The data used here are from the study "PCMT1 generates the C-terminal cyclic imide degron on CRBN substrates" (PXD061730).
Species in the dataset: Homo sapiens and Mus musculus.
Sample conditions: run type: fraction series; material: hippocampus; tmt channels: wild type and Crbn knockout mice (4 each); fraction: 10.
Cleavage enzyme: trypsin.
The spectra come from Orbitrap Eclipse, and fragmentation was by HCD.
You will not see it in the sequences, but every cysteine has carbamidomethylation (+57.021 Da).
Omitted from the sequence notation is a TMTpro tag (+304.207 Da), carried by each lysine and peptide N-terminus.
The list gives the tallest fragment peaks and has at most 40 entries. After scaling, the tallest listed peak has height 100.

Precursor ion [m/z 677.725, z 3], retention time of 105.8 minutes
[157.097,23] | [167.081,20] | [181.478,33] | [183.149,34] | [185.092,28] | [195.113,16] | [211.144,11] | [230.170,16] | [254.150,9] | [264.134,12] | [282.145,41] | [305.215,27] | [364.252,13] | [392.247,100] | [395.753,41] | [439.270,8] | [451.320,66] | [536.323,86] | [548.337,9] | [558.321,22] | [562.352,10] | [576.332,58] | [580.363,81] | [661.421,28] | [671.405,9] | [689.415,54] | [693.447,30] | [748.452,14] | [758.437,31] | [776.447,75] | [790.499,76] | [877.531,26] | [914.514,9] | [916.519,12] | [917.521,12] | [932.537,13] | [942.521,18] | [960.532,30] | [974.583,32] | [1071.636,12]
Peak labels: 451.320 = y1 +K, 580.363 = y2 +E, 693.447 = y3 +L, 790.499 = y4 +P, 395.753 = y4^2, 877.531 = y5 +S, 439.270 = y5^2, 974.583 = y6 +P, 1071.636 = y7 +P, 536.323 = y7^2, 392.247 = b1 +S, 576.332 = b3 +PS, 689.415 = b4 +L, 776.447 = b5 +S, 960.532 = b7 +PS, 562.352 = y2-H2O, 558.321 = b3-H2O, 671.405 = b4-H2O, 758.437 = b5-H2O, 942.521 = b7-H2O, 364.252 = a1, 548.337 = a3, 661.421 = a4, 748.452 = a5, 932.537 = a7, 157.097 = int. PS-CO, 167.081 = int. PS-H2O, 183.149 = int. PL-CO, 185.092 = int. PS, 195.113 = int. PP, 211.144 = int. PL, 264.134 = int. PSP-H2O, 282.145 = int. PSP, 305.215 = cleaved tag
Leading candidate: SPSLSPSPPSPLEK
P(correct): 0.50
Other contenders: SPSLSPSPPSPIEK, 0.50
These differ only by I and L, which have the same mass.
Observed mass: 2030.153 Da